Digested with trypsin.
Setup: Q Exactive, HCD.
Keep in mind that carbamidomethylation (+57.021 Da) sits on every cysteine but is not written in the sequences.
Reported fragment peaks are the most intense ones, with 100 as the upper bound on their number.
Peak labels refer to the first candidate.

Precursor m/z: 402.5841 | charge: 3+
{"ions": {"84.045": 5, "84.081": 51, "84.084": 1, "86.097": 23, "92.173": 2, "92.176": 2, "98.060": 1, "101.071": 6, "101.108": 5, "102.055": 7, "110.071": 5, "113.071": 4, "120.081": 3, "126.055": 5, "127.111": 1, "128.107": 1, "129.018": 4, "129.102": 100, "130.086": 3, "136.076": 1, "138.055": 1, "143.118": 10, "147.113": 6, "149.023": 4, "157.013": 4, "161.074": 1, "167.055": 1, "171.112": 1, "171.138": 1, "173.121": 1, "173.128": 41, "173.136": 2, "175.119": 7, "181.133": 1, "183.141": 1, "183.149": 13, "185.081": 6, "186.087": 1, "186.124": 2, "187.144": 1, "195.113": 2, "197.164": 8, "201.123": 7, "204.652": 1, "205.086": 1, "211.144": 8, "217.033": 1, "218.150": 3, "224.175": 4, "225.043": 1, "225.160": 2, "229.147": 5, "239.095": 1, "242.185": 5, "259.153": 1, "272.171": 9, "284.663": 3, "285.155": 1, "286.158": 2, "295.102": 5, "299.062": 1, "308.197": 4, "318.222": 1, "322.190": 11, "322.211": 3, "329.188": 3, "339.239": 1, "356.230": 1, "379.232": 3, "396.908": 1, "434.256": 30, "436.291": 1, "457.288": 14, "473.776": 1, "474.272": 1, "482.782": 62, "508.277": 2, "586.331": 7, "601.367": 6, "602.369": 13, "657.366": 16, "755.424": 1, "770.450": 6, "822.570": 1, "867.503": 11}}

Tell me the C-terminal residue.
R (arginine).

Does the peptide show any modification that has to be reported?
No modifications to list.

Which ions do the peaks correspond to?
| m/z | ion |
|---|---|
| 175.119 | y1 +R |
| 272.171 | y2 +P |
| 457.288 | y4 +GK |
| 229.147 | y4++ |
| 586.331 | y5 +E |
| 657.366 | y6 +A |
| 329.188 | y6++ |
| 770.450 | y7 +L |
| 867.503 | y8 +P |
| 434.256 | y8++ |
| 482.782 | y9++ +P |
| 322.190 | y9+++ |
| 242.185 | b2 +KL |
| 339.239 | b3 +P |
| 436.291 | b4 +P |
| 284.663 | y5-H2O++ |
| 285.155 | y5-NH3++ |
| 473.776 | y9-H2O++ |
| 474.272 | y9-NH3++ |
| 224.175 | b2-H2O |
| 225.160 | b2-NH3 |
| 322.211 | b3-NH3 |
| 101.108 | a1 |
| 396.908 | parent-NH3+++ |
| 308.197 | int. LPP |
| 379.232 | int. PPLA |
| 508.277 | int. PPLAE |
| 84.045 | E-H2O immonium |
| 84.081 | K-NH3 immonium |
| 86.097 | L/I immonium |
| 102.055 | E immonium |

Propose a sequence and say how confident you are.
KLPPLAEGKPR
Posterior probability: 0.99